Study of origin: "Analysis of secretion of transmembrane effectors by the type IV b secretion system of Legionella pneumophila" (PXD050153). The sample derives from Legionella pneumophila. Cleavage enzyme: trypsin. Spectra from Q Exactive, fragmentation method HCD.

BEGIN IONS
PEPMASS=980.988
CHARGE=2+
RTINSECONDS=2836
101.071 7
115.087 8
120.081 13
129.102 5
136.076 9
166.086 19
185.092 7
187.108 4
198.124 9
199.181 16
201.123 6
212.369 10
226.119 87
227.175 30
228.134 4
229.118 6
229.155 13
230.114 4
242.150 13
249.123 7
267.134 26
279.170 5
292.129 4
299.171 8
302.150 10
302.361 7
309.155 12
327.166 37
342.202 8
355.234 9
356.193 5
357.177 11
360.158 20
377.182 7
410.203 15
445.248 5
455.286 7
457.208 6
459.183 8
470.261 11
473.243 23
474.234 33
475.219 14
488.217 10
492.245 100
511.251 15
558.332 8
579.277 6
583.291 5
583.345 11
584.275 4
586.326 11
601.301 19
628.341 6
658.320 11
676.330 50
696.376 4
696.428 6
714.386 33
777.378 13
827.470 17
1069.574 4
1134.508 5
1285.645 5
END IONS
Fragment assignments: 101.071 [imm Q], 120.081 [imm F], 166.086 [y1], 185.092 [internal PS], 198.124 [internal PQ-CO], 199.181 [a2], 201.123 [internal DL-CO], 226.119 [internal PQ], 227.175 [b2], 228.134 [internal IN], 229.118 [internal DL], 230.114 [internal QT], 242.150 [internal LQ], 249.123 [y2-H2O], 267.134 [y2], 309.155 [internal PQT-H2O], 327.166 [internal PQT], 355.234 [internal LQI], 356.193 [internal QIN], 357.177 [internal DLQ], 360.158 [internal LMD], 377.182 [y3-H2O], 410.203 [internal PSPQ], 445.248 [a4], 459.183 [internal NQDT], 470.261 [internal DLQI], 473.243 [b4], 474.234 [y4-H2O], 475.219 [y4-NH3], 488.217 [internal MDLQ], 492.245 [y4], 511.251 [internal PSPQT], 558.332 [a5], 579.277 [y5], 586.326 [b5], 658.320 [y6-H2O], 676.330 [y6], 696.376 [b6-H2O], 714.386 [b6], 777.378 [y7], 827.470 [b7], 1069.574 [b9], 1134.508 [y10], 1285.645 [b11]
Best candidate: ILMDLQINQDTPSPQTF [very strong, 99%]
Chemical formula: C86H137N21O29S; Calculated monoisotopic mass: 1959.9612 Da; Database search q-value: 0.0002; Observed mass: 1959.961 Da; Order taken from the database: M3-D4, N8-Q9, P14-Q15